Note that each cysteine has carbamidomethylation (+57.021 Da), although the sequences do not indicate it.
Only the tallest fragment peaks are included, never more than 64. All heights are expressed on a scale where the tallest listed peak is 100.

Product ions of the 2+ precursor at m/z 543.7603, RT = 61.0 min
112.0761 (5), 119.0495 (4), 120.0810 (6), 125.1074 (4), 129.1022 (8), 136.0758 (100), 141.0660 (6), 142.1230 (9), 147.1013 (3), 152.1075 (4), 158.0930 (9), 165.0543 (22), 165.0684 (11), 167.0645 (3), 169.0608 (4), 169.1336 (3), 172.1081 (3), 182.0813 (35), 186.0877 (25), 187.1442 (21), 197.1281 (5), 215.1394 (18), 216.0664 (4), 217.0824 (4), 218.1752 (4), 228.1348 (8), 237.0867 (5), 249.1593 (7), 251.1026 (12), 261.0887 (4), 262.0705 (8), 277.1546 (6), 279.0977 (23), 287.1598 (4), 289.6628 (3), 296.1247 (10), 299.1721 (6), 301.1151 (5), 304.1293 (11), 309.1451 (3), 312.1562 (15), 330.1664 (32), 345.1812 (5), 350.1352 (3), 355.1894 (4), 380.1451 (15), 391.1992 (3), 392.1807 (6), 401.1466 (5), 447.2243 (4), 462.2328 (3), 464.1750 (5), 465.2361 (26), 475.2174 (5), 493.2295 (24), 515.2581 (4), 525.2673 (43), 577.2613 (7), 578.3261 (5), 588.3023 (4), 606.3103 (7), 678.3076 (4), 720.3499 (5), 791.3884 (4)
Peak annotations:
- imm. Y, 136.08
- NA-CO internal, 158.09
- y1, 182.08
- NA internal, 186.09
- a2, 187.14
- b2-H2O, 197.13
- b2, 215.14
- TD internal, 217.08
- IN internal, 228.13
- YI-CO internal, 249.16
- YI internal, 277.15
- y2-NH3, 279.10
- y2, 296.12
- INA internal, 299.17
- b3-H2O, 312.16
- b3, 330.17
- y3-NH3, 350.14
- TDY internal, 380.15
- YIN internal, 391.20
- DYI internal, 392.18
- YINA internal, 462.23
- y4-NH3, 464.18
- a4, 465.24
- b4-H2O, 475.22
- b4, 493.23
- y5-NH3, 577.26
- b5-H2O, 588.30
- b5, 606.31
- b6, 720.35
- b7, 791.39
Interpretation: LTDYINANY (confidence 99%)
Calculated monoisotopic mass: 1085.5029 Da
Share of listed intensity explained: 65%
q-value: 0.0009
Taxon: Homo sapiens
Observed mass: 1085.506 Da
Residues whose order the peaks leave open: L1-T2

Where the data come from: organism=Homo sapiens. Experimental condition: strain: BT245; material: cells; genotype: H3K27M mutant (parental); health: diffuse midline glioma, H3K27-altered; treatment: untreated; medium: tumour stem medium; extract: HLA class I immunoprecipitation (W6/32). The peptides were measured without protease digestion. Instrument: Orbitrap Exploris 480 (fragmentation by HCD).